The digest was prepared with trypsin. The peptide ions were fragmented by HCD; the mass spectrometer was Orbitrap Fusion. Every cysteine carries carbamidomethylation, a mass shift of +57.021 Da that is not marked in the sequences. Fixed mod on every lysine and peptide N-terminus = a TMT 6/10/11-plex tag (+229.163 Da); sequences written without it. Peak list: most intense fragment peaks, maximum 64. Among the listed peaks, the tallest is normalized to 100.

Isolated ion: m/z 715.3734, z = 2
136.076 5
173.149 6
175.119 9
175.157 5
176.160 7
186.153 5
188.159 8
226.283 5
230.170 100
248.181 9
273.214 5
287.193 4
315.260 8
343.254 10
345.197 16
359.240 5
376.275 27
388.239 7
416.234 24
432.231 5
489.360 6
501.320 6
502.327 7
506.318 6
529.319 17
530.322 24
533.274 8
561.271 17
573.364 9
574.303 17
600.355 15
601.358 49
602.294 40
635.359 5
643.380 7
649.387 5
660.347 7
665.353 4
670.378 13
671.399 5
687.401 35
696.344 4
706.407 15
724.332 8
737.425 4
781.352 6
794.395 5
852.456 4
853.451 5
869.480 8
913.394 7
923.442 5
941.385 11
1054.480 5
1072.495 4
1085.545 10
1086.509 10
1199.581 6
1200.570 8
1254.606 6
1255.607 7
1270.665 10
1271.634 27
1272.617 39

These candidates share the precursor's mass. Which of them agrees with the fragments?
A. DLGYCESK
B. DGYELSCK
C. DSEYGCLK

C (DSEYGCLK). Matches (b and y ions) = 4 for A, 4 for B and 13 for C.

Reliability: confident, 99%
Annotated peaks: 136.076 (Y immonium), 230.170 (whole tag), 345.197 (b1), 376.275 (y1), 432.231 (b2), 489.360 (y2), 533.274 (a3), 561.271 (b3), 649.387 (y3), 696.344 (a4), 706.407 (y4), 724.332 (b4), 781.352 (b5), 852.456 (y5-NH3), 869.480 (y5), 913.394 (a6), 941.385 (b6), 1054.480 (b7), 1085.545 (y7)